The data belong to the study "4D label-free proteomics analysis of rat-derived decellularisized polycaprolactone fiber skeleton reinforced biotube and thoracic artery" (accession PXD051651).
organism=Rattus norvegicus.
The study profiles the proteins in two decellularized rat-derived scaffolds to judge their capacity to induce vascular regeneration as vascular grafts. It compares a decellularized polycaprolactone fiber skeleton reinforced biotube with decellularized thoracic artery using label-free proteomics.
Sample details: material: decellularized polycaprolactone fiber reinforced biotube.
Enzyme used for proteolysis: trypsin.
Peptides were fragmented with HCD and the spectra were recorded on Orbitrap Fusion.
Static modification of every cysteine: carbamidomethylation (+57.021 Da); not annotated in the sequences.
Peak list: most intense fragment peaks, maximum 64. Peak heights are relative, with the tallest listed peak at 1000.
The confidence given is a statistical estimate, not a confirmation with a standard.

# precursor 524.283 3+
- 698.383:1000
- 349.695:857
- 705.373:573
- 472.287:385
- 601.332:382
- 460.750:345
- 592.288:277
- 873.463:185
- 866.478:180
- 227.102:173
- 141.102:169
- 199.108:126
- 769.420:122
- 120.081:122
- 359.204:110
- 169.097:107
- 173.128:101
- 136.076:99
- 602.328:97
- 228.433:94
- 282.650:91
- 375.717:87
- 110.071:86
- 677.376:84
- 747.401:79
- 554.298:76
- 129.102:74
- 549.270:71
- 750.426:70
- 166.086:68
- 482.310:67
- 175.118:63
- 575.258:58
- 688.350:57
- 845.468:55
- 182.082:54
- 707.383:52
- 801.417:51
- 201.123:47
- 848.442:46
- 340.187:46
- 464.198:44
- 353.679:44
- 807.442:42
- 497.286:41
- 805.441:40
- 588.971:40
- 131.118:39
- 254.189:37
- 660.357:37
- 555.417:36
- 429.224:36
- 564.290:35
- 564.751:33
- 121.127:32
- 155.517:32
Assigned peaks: 136.08 imm(Y), 141.10 int(PA-CO), 169.10 int(PA), 173.13 int(IS-CO), 175.12 y1, 199.11 int(PE-CO), 201.12 int(IS), 227.10 int(PE), 340.19 int(PEI), 349.70 y6++, 359.20 y3, 429.22 b3, 472.29 y4, 564.29 a4, 575.26 b4-NH3, 592.29 b4, 601.33 y5, 677.38 a5, 688.35 b5-NH3, 698.38 y6, 705.37 b5, 769.42 y7, 845.47 a7, 866.48 y8, 873.46 b7
Best match: KNWYLPAPEISPR (99%)
PTMs: none
Molecular formula: C74H111N19O19
Calculated mass: 1569.8304 Da
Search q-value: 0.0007
Protein: Endoplasmic reticulum metallopeptidase 1 (Ermp1, Q6UPR8)
Taxon: Rattus norvegicus
Stretches of unproven order: K1-W3, S11-P12